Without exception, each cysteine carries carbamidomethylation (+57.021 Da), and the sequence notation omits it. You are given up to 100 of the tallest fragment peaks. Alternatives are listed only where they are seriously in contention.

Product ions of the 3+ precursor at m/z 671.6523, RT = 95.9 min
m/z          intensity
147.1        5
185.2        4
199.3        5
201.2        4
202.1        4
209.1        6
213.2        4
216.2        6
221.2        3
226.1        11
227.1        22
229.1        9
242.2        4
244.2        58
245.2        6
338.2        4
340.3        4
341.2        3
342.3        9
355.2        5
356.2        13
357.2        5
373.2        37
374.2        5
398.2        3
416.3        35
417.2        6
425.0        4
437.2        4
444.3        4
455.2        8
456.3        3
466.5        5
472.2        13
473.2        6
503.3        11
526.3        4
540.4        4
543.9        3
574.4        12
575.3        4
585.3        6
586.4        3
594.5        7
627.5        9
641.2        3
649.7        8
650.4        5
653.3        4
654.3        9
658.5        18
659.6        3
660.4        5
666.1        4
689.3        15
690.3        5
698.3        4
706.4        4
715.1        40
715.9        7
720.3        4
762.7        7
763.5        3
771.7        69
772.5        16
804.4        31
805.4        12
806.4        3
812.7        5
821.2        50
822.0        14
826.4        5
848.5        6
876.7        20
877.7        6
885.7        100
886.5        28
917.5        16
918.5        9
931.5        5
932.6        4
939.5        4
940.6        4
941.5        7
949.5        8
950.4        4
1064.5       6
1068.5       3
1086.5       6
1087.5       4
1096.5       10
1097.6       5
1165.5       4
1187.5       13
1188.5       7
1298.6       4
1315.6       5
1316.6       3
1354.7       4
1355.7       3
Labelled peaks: none made
Possible peptides: unidentified

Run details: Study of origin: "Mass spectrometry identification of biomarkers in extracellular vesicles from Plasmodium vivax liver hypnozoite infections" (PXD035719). The sample: material: plasma extracellular vesicles. Protein digestion was performed with trypsin. These are HCD spectra acquired on Orbitrap Fusion Lumos. MS2 resolution: low (0.5 m/z tolerance).